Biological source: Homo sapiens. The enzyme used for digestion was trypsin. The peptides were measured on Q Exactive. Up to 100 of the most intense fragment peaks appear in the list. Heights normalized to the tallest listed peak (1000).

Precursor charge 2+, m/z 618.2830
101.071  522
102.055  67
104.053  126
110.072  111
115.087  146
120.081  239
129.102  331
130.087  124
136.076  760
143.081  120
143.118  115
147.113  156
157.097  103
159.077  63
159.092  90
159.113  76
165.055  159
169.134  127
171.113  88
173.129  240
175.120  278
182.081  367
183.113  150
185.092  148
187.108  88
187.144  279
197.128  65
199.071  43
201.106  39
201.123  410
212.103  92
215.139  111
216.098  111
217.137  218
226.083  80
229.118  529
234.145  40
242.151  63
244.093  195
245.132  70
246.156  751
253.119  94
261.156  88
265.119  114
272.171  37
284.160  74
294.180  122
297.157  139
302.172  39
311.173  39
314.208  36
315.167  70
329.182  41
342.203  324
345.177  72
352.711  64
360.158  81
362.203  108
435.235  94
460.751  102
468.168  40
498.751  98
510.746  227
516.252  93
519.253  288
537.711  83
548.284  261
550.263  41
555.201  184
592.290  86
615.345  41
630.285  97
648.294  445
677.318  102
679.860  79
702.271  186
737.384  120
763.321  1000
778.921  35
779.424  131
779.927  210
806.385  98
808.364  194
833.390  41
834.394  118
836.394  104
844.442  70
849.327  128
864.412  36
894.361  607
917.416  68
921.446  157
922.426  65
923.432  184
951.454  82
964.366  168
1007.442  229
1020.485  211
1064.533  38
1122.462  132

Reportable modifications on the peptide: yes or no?
No, there is none to report.

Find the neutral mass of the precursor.
M = (m/z − 1.00728) × 2 = 1234.551 Da.

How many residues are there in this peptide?
11 residues in total.

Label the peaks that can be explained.
mz,ion
175.120,y1 +R
246.156,y2 +A
519.253,y5 +GTD
648.294,y6 +E
763.321,y7 +D
894.361,y8 +M
1007.442,y9 +L
1122.462,y10 +D
229.118,b2 +LD
342.203,b3 +L
630.285,y6-18
201.123,a2
314.208,a3
360.158,int DLM
102.055,E immonium
104.053,M immonium

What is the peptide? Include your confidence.
LDLMDEGTDAR - 99%
Likely also present: VSQLMEWTNK (2+), giving y1 147.113, b2 187.108, y2 261.156, b3 315.167, y3 362.203, y4 548.284, y6 808.364, y7 921.446